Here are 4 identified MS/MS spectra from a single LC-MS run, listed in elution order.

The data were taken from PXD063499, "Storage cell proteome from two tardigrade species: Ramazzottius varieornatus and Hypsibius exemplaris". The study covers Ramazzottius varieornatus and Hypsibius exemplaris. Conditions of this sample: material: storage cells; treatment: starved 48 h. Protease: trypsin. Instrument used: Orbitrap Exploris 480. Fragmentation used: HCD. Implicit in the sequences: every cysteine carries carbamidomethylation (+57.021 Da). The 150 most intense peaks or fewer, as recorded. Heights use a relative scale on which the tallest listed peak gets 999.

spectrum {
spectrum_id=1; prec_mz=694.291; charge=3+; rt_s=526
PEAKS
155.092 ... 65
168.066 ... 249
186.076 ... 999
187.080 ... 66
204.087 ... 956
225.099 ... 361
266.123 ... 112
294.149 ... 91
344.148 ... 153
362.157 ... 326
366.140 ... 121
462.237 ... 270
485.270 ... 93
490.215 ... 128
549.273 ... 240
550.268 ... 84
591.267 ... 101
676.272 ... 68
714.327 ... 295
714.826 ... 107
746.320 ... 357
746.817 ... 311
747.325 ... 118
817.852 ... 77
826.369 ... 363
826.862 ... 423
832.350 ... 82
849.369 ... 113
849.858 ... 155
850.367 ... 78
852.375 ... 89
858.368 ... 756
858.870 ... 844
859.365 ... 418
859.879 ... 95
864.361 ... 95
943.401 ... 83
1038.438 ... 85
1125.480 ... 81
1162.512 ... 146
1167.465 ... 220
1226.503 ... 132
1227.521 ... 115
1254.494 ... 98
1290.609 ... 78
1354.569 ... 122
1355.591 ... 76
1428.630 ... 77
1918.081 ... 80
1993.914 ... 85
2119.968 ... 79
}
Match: SHHQTSADSTDSPAM(ox)K and O-linked sugar of composition HexNAc1Hex1 (+365.132 Da), position not fixed by the fragments
Confidence in the match: good, 90%
Neutral mass: 2079.851 Da
Fragment matches:
168.066,HexNAc-2H2O
186.076,HexNAc-H2O
187.080,HexNAc-H2O+i
204.087,HexNAc
225.099,b2
266.123,internal HQ
294.149,y2
344.148,b3-H2O
362.157,b3
366.140,HexHexNAc
462.237,y4
485.270,y5-CH4SO
490.215,b4
549.273,y5
591.267,b5
676.272,b13^2
714.327,y14-CH4SO^2
714.826,y14-CH4SO^2+i
746.320,y14^2
746.817,y14^2+i
747.325,y14^2+2i
852.375,y8
858.368,Y0^2
858.870,Y0^2+i
859.365,Y0^2+2i
864.361,b8
1038.438,y10
1125.480,y11
1162.512,y12-CH4SO
1167.465,b11
1226.503,y12
1254.494,b12
1354.569,y13

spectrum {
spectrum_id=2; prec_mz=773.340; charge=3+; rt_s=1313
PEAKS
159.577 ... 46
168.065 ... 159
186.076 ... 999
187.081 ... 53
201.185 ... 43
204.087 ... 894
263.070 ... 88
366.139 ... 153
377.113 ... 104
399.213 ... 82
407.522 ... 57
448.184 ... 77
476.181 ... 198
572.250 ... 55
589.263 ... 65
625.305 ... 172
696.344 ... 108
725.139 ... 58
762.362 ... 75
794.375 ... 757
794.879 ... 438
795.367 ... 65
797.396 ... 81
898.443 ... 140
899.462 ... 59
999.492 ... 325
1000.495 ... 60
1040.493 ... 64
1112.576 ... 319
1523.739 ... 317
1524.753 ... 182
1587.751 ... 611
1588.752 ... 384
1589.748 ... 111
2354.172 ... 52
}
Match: M(ox)DNVITTTAPEHSR, carrying O-linked sugar of composition HexNAc2Hex2 (+730.264 Da) at an undetermined site
Confidence in the match: good, 90%
Neutral mass: 2316.998 Da
Fragment matches:
168.065,HexNAc-2H2O
186.076,HexNAc-H2O
187.081,HexNAc-H2O+i
204.087,HexNAc
263.070,b2
366.139,HexHexNAc
377.113,b3
399.213,y3
448.184,a4
476.181,b4
572.250,b5-NH3
589.263,b5
625.305,y5
696.344,y6
794.375,Y0^2
794.879,Y0^2+i
797.396,y7
898.443,y8
999.492,y9
1000.495,y9+i
1112.576,y10
1587.751,Y0
1588.752,Y0+i
1589.748,Y0+2i

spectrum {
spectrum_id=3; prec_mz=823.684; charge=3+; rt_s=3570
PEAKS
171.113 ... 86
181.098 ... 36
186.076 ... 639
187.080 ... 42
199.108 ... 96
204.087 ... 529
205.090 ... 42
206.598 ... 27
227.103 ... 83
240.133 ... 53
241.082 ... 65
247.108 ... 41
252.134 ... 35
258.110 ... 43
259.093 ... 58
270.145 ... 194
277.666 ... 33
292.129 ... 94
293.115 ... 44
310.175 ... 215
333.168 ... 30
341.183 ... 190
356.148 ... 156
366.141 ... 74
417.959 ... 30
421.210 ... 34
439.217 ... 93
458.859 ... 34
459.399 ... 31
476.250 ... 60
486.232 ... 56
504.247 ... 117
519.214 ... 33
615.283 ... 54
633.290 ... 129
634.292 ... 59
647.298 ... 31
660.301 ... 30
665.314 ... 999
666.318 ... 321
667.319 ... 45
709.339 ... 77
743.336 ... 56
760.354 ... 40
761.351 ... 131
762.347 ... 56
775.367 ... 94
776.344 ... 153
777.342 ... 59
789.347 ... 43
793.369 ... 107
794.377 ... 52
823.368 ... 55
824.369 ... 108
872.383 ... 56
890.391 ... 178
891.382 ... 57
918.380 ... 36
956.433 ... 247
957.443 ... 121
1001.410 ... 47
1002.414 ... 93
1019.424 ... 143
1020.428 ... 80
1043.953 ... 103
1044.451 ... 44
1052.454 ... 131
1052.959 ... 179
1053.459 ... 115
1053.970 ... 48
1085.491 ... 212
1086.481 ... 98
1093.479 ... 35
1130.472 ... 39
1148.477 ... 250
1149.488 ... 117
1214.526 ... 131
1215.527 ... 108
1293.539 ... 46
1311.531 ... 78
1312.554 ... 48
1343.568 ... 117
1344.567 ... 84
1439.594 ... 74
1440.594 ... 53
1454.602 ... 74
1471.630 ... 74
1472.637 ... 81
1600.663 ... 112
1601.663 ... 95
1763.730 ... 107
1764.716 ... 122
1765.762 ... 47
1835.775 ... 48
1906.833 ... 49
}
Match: T(O-HexNAc1Hex1)PAAYEQEEEYQPEEYK
Confidence in the match: good, 90%
Modified residues: O-linked sugar of composition HexNAc1Hex1 on T1; Molecular formula: C107H153N21O46; Monoisotopic mass: 2468.0279 Da; Source protein: Uncharacterized protein (RvY_08641-1, A0A1D1VB77); Location: 145-161; Organism: Ramazzottius varieornatus; Neutral mass: 2468.030 Da
Fragment matches:
171.113,a2
181.098,b2-H2O
186.076,HexNAc-H2O
187.080,HexNAc-H2O+i
199.108,b2
204.087,HexNAc
205.090,HexNAc+i
227.103,internal PE
240.133,internal PAA
241.082,internal EE-H2O
252.134,b3-H2O
258.110,internal EQ
259.093,internal EE
270.145,b3
292.129,internal YQ
293.115,internal YE
310.175,y2
341.183,b4
356.148,internal PEE
366.141,HexHexNAc
421.210,y3-H2O
439.217,y3
476.250,a5
486.232,b5-H2O
504.247,b5
615.283,b6-H2O
633.290,b6
634.292,b6+i
647.298,y5-H2O
660.301,internal PAAYEQ
665.314,y5
666.318,y5+i
667.319,y5+2i
743.336,b7-H2O
761.351,b7
762.347,b7+i
775.367,y6-H2O
776.344,y6-NH3
777.342,y6-NH3+i
793.369,y6
794.377,y6+i
872.383,b8-H2O
890.391,b8
956.433,y7
957.443,y7+i
1001.410,b9-H2O
1002.414,b9-NH3
1019.424,b9
1020.428,b9+i
1052.454,Y0^2
1052.959,Y0^2+i
1053.459,Y0^2+2i
1053.970,Y0^2+3i
1085.491,y8
1130.472,b10-H2O
1148.477,b10
1149.488,b10+i
1214.526,y9
1215.527,y9+i
1293.539,b11-H2O
1311.531,b11
1343.568,y10
1344.567,y10+i
1439.594,b12
1440.594,b12+i
1454.602,y11-NH3
1471.630,y11
1472.637,y11+i
1600.663,y12
1601.663,y12+i
1763.730,y13

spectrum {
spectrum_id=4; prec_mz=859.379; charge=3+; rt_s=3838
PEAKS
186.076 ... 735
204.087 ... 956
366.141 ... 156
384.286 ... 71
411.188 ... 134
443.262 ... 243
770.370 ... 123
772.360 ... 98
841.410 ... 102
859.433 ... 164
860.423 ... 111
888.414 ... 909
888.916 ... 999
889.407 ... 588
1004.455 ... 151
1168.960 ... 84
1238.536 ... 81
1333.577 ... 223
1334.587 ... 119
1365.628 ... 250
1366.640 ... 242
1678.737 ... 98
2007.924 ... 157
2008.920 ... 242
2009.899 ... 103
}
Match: MTPPSEPYTYAPDDPQAK, carrying O-linked sugar of composition HexNAc2Hex1 (+568.212 Da) at an undetermined site
Confidence in the match: good, 90%
Neutral mass: 2575.115 Da
Fragment matches:
186.076,HexNAc-H2O
204.087,HexNAc
366.141,HexHexNAc
411.188,internal PPSE
443.262,y4
770.370,y7
841.410,y8
888.414,y16^2
888.916,y16^2+i
1004.455,b9
1238.536,b11
1365.628,y12
1366.640,y12+i
1678.737,y15
2007.924,Y0
2008.920,Y0+i